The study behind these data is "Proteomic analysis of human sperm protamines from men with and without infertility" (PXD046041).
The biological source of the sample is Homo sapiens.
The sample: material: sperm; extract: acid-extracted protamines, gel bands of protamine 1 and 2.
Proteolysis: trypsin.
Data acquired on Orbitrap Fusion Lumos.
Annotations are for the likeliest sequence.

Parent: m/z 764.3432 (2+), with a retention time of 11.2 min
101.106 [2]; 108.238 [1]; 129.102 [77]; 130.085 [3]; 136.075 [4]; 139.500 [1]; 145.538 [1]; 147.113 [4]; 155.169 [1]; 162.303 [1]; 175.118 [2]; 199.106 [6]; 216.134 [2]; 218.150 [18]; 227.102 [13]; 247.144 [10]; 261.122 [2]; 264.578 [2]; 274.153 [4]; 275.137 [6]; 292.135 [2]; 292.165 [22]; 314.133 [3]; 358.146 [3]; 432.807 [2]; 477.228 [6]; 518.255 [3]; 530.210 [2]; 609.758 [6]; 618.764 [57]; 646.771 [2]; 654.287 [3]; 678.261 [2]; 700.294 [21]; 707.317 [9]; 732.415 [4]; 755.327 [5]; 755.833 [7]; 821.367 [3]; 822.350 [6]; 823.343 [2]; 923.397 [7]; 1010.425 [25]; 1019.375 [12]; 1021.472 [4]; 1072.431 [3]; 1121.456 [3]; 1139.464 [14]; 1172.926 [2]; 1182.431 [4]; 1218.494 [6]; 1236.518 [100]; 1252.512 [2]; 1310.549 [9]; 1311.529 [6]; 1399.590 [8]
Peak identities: {"147.113": "y1 +K", "218.150": "y2 +A", "477.228": "y5 +SGD", "707.317": "y7 +TE", "822.350": "y8 +D", "923.397": "y9 +T", "1010.425": "y10 +S", "1139.464": "y11 +E", "1236.518": "y12 +P", "618.764": "y12^2", "1399.590": "y13 +Y", "700.294": "y13^2", "292.165": "b2 +KY", "518.255": "b4 +PE", "821.367": "b7 +STD", "1310.549": "b12", "129.102": "y1-H2O", "130.085": "y1-NH3", "1218.494": "y12-H2O", "609.758": "y12-H2O^2", "274.153": "b2-H2O", "275.137": "b2-NH3", "1121.456": "b10-NH3", "646.771": "b12-H2O^2", "101.106": "a1", "755.327": "parent-H2O^2", "755.833": "parent-NH3^2", "199.106": "int PE-CO", "227.102": "int PE", "261.122": "int YP", "314.133": "int PES", "530.210": "int PESTD", "136.075": "Imm-Y"}
Leading candidate: KYPESTDTESGDAK - 0.99
Mods: none | Elemental formula: C63H98N16O28 | Theoretical neutral mass: 1526.6736 Da | Cleavages seen: 10 of 13 | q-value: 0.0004 | Measured neutral mass: 1526.672 Da